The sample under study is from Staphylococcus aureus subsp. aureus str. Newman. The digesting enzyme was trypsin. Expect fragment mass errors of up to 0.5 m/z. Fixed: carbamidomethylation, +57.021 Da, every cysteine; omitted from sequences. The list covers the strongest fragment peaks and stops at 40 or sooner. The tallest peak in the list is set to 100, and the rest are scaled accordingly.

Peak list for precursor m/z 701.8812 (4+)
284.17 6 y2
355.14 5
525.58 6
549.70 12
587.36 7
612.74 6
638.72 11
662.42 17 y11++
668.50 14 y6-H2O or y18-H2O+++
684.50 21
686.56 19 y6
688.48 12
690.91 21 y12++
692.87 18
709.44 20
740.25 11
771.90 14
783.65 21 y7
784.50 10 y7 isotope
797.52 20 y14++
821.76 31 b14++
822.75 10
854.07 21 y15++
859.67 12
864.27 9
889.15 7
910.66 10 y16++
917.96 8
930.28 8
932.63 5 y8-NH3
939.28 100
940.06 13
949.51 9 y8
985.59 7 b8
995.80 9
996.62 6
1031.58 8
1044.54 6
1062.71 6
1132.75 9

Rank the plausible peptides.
{"R[Label:13C(6)15N(4)]VNELYEALLNVGCITR[Label:13C(6)15N(4)]PFPTGVR[Label:13C(6)15N(4)]": "99%"}

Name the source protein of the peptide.
Histidinol-phosphate aminotransferase (hisC, A6QF32), residues 307 to 330.

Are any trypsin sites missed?
Zero.